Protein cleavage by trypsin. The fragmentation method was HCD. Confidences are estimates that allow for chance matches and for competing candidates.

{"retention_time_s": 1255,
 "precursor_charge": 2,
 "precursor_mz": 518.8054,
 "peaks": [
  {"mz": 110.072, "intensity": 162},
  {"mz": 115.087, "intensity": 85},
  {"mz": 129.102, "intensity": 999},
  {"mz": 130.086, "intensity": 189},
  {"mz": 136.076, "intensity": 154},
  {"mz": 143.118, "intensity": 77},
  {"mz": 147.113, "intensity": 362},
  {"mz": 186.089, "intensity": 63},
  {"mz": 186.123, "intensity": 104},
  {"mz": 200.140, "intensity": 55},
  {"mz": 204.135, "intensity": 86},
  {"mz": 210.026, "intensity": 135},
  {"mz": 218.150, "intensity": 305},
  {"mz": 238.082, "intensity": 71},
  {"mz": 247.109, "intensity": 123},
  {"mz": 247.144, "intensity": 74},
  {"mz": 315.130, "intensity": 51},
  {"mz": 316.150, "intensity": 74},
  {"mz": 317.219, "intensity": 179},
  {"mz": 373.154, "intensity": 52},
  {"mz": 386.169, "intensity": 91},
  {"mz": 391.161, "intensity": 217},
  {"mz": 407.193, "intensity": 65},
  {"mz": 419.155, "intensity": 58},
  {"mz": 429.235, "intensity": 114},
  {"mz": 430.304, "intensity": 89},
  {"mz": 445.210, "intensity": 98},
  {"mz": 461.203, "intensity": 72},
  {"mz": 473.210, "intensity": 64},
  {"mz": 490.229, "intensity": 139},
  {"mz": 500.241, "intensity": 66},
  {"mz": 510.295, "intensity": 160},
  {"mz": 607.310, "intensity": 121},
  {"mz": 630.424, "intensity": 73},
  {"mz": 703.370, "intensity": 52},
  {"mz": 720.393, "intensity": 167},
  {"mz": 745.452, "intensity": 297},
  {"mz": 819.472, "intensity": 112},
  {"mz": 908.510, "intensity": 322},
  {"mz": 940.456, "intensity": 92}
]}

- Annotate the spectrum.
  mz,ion
129.102,y1-H2O
130.086,y1-NH3
136.076,immonium Y
147.113,y1
200.140,y2-H2O
218.150,y2
316.150,int DSI
317.219,y3
407.193,b3
429.235,int DSII
430.304,y4
510.295,p-NH3 2+
607.310,b5
630.424,y6
703.370,b6-NH3
720.393,b6
745.452,y7
819.472,b7
908.510,y8

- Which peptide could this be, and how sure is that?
  KYDSIIVAK 99%

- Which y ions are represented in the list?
  y1, y2, y3, y4, y6, y7 and y8.

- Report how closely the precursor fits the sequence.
  Against the calculated m/z of 518.8055, the error is -0.2 ppm.